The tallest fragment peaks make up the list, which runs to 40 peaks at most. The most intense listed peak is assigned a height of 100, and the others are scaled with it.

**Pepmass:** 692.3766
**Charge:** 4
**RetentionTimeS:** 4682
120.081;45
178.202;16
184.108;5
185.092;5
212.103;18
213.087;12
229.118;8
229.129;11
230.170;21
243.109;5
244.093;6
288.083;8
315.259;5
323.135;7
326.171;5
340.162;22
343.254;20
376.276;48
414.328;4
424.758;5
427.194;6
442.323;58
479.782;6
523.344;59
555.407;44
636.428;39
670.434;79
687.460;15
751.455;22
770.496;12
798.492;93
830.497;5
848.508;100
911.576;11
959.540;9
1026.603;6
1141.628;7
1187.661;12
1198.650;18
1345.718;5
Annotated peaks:
  120.081 Imm-F
  184.108 int. PN-28
  185.092 int. SP
  212.103 int. PN
  213.087 int. PD
  229.118 int. ID
  230.170 intact tag
  243.109 int. NQ
  244.093 int. DQ
  288.083 int. DN(+0.98)G
  315.259 a1
  326.171 int. PDL
  340.162 int. PNQ
  343.254 b1
  376.276 y1
  414.328 a2
  424.758 y5^2
  427.194 int. SPNQ
  442.323 b2
  479.782 y6-18^2
  523.344 y2
  555.407 b3
  636.428 y3
  670.434 b4
  751.455 y4
  770.496 a5
  798.492 b5
  830.497 y5-18
  848.508 y5
  911.576 b6
  959.540 y6-17
  1026.603 b7
  1141.628 b8
  1187.661 y8
  1198.650 b9
  1345.718 b10
Possible sequences:
* (+229.16)-LVIDQIDN(+0.98)GFFSPNQPDLFK(+229.16), probability 0.99
PTMs: a TMT 6/10/11-plex tag on the N-terminus, deamidation on N8 and a TMT 6/10/11-plex tag on K20; Theoretical neutral mass: 2765.4682 Da; Error: +3.3 ppm; Matched intensity: 94%; Protein's organism: Mus musculus; Observed mass: 2765.477 Da

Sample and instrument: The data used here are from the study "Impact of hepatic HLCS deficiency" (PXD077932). Species of origin: Mus musculus. The sample: run type: fraction series; material: liver; genotype: Hlcs floxed; time: 24 h fasted; tmt mix: eGFP-injected control and iCre-injected Hlcs liver knockout; fraction: 8. The peptides come from proteins digested with trypsin. The spectra come from Orbitrap Fusion Lumos, and fragmentation was by HCD.